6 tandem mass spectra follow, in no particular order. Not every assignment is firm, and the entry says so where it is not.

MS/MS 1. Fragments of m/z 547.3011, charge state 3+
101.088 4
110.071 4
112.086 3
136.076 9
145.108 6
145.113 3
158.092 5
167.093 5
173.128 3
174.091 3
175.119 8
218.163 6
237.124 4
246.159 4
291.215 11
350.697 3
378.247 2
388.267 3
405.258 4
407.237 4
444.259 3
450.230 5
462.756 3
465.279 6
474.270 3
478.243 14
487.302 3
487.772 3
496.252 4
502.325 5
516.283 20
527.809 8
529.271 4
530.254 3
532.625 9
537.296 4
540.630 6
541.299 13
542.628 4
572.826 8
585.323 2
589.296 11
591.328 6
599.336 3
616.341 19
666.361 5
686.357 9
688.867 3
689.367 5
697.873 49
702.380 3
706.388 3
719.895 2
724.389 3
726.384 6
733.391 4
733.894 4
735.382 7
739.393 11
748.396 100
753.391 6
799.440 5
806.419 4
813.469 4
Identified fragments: {"y1": 175.119, "y4": 450.230, "y8++": 444.259, "y9++": 487.772, "y10++": 516.283, "y11++": 572.826, "y12++": 616.341, "y13++": 697.873, "b1": 246.159, "b3": 496.252, "b5": 666.361, "b6": 753.391, "b13++": 733.391, "y1-NH3": 158.092, "y5-H2O": 529.271, "y5-NH3": 530.254, "y6-NH3": 686.357, "y7-NH3": 799.440, "y13-H2O++": 688.867, "b3-H2O": 478.243, "b4-H2O": 591.328, "b6-H2O": 735.382, "b7-H2O": 806.419, "b13-H2O++": 724.389, "a1": 218.163, "prec-H2O+++": 541.299, "R-NH3 immonium": 112.086, "Y immonium": 136.076, "tag ion": 145.108, "y13-H2O++ isotope": 689.367, "b13++ isotope": 733.894}
Peptide matches:
- (+144.10)-TYSLGSALRPSTSR [99%]

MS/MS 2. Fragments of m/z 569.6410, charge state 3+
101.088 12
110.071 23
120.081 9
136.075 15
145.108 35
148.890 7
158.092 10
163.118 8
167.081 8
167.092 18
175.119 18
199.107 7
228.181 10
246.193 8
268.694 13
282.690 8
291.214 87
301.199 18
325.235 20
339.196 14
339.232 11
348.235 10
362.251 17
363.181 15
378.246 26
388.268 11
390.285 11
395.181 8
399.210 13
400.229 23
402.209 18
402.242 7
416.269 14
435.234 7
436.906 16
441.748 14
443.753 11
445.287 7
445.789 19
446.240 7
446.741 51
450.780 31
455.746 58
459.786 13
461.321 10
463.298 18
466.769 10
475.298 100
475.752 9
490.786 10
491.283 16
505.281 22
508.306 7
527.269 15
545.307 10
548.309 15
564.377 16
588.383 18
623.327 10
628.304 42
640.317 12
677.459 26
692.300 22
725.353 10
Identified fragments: {"y1": 175.119, "y6": 692.300, "y7++": 395.181, "b2": 564.377, "b2++": 282.690, "b3": 677.459, "b3++": 339.232, "b5++": 416.269, "b6++": 459.786, "b7++": 508.306, "y1-NH3": 158.092, "y4-CH4SO": 402.209, "y6-CH4SO": 628.304, "y7-CH4SO": 725.353, "y7-CH4SO++": 363.181, "b6-H2O++": 450.780, "prec-CH4SO+++": 548.309, "F immonium": 120.081, "tag ion": 145.108}
Peptide matches:
- (+144.10)-FK(+144.10)IPGSPPESM(+15.99)GR [99%]

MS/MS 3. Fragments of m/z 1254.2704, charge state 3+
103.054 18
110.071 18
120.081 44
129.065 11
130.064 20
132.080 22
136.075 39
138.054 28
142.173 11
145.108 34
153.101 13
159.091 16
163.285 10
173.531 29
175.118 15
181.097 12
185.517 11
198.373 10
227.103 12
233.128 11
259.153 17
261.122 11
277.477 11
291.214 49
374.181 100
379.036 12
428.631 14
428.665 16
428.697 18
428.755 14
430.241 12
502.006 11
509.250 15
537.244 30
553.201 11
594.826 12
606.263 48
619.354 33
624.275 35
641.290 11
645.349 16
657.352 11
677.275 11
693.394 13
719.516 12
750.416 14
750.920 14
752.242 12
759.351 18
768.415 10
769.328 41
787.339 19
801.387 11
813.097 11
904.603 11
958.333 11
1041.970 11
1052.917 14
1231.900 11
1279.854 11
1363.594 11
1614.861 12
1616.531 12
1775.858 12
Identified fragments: {"y1": 175.118, "y5": 619.354, "y10++": 594.826, "y11++": 645.349, "y13++": 750.416, "b1": 259.153, "b2": 374.181, "b3": 537.244, "b4": 624.275, "b5": 787.339, "b4-H2O": 606.263, "b5-H2O": 769.328, "a3": 509.250, "int PE": 227.103, "F immonium": 120.081, "Y immonium": 136.075, "W immonium": 159.091, "tag ion": 145.108, "y13++ isotope": 750.920}
Peptide matches:
- (+144.10)-NDYSYWLSTPEPM(+15.99)PMSMAPITGENIRPFISR [30%]
- (+144.10)-NDYSYWLSTPEPMPM(+15.99)SMAPITGENIRPFISR [30%]
- (+144.10)-NDYSYWLSTPEPMPMSM(+15.99)APITGENIRPFISR [30%]
The fragments leave the site open.

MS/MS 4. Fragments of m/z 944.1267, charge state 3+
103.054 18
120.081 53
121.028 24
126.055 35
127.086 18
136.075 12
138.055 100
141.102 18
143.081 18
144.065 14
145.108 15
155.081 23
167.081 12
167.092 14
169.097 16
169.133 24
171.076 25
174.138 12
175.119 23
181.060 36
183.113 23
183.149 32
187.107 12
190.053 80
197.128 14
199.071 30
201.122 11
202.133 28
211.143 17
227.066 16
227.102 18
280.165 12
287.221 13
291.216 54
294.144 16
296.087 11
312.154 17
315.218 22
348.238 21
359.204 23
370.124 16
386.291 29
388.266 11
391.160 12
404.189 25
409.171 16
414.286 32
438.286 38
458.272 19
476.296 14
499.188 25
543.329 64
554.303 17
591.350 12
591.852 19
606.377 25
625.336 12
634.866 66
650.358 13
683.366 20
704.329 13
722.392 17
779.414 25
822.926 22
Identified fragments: {"y1": 291.216, "y2": 438.286, "y4": 606.377, "y9++": 591.350, "y10++": 634.866, "y13++": 779.414, "y14++": 822.926, "b1": 190.053, "y5-NH3++": 359.204, "y11-H2O++": 683.366, "b3-CH4SO": 370.124, "F immonium": 120.081}
Peptide matches:
- (+42.01)-M(+15.99)EDLDQSPLVSSSDSPPRPQPAFK(+144.10) [90%]

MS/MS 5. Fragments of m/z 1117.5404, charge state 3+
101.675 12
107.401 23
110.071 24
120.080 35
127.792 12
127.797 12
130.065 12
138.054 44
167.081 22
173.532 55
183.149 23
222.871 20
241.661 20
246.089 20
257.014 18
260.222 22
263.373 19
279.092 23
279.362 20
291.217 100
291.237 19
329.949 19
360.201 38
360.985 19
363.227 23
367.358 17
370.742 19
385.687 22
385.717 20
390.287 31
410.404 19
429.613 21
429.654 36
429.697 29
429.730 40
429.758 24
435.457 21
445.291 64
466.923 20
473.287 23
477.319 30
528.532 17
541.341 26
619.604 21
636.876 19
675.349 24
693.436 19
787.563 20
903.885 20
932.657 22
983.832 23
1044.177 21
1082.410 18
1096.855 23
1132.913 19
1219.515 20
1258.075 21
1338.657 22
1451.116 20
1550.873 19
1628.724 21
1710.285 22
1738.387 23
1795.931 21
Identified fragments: {"y1": 291.217, "y2": 390.287, "y3": 477.319, "y22++": 1338.657, "b2": 360.201, "b3": 473.287, "b5": 675.349, "a3": 445.291, "H immonium": 110.071}
Peptide matches:
- (+144.10)-TNISDEESEQATEMLVHNAQNLM(+15.99)QSVK(+144.10) [40%]
- (+144.10)-TNISDEESEQATEM(+15.99)LVHNAQNLMQSVK(+144.10) [15%]
The fragments leave the site open.

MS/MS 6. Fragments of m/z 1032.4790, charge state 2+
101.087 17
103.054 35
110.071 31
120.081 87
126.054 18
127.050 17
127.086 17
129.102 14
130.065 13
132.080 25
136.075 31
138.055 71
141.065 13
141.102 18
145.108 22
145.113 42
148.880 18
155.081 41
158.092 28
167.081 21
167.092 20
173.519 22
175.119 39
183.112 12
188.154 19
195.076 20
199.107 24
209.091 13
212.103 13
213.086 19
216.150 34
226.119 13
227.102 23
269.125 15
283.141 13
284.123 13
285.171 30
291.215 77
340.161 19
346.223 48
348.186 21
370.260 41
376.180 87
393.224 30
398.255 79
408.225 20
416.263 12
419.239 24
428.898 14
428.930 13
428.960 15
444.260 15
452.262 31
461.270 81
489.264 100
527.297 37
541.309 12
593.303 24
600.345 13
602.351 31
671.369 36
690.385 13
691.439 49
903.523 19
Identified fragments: {"y1": 175.119, "y3": 393.224, "y5": 593.303, "b1": 216.150, "b2": 376.180, "b3": 489.264, "b4": 602.351, "y1-NH3": 158.092, "b5-H2O": 671.369, "a1": 188.154, "a2": 348.186, "a3": 461.270, "F immonium": 120.081, "Y immonium": 136.075}
Peptide matches:
- (+144.10)-AC(+57.02)LISMGYNMGEAEFAR [90%]

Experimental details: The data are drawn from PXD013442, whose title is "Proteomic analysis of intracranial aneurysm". Organism of origin: Homo sapiens. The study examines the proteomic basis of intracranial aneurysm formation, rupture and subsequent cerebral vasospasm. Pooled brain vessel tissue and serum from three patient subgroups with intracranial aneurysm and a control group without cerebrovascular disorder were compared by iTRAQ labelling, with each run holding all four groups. Pooled tissue disrupted in liquid nitrogen, lysed in 0.5% SDS/100 mM TEAB, BCA assay; serum pooled and depleted with MARS-14 column; iTRAQ labelling; LC-MS/MS on LTQ Orbitrap. Proteins were proteolysed with trypsin. Instrument = LTQ Orbitrap; fragmentation = HCD.